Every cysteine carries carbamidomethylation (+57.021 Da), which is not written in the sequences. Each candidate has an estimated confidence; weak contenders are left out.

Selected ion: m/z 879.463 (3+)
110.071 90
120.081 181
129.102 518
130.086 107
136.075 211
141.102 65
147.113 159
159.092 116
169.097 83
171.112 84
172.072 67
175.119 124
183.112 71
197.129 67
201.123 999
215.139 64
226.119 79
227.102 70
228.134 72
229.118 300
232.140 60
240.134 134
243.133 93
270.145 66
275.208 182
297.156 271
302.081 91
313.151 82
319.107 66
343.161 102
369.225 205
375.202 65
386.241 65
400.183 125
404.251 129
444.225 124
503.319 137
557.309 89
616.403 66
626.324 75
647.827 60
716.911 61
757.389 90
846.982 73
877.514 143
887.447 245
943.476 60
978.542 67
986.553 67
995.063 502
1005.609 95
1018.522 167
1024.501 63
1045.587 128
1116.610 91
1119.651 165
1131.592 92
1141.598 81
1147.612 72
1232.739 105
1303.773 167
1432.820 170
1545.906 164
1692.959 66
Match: DLNGM(ox)TPAQFLEALNKNFIVEKK
Chance of being right: 99%
Other possibilities: n/a
Mods: oxidation on M5; Formula: C118H190N30O36S; Calculated monoisotopic mass: 2635.3680 Da; Intensity explained: 71%; Cleavages seen: 18 of 22; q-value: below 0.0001; Residues the ladder does not order: D1-L2, P7-Q9, N17-F18
Identified fragments:
mz,ion
120.081,imm(F)
129.102,y1-H2O
130.086,y1-NH3
141.102,int(PA-CO)
147.113,y1
169.097,int(PA)
172.072,int(NG)
201.123,a2
215.139,int(LE-CO)
228.134,int(LN)
229.118,b2
243.133,int(LE)
270.145,int(TPA)
275.208,y2
297.156,int(PAQ)
319.107,int(NGM(ox))
343.161,b3
375.202,int(NFI)
386.241,y3-H2O
400.183,b4
404.251,y3
444.225,int(PAQF)
503.319,y4
557.309,int(PAQFL)
616.403,y5
716.911,y12++
846.982,y14++
877.514,y7
986.553,y17-NH3++
995.063,y17++
1005.609,y8
1045.587,y18++
1119.651,y9
1147.612,y20++
1232.739,y10
1303.773,y11
1432.820,y12
1545.906,y13
1692.959,y14

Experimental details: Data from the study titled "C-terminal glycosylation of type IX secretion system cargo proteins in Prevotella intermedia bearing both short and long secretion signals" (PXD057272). Origin (species): Prevotella intermedia ATCC 25611 = DSM 20706. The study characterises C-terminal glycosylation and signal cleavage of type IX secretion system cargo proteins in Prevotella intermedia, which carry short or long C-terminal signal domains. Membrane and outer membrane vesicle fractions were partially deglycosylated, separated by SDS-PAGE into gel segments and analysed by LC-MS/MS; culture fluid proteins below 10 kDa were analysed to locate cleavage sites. Conditions of this sample: strain: ATCC 25611; medium: brain-heart infusion and tryptic soy broth with hemin, vitamin K and cysteine; time: 24 h growth. Proteolysis: trypsin. Measurements were performed with Orbitrap Fusion Lumos as the instrument.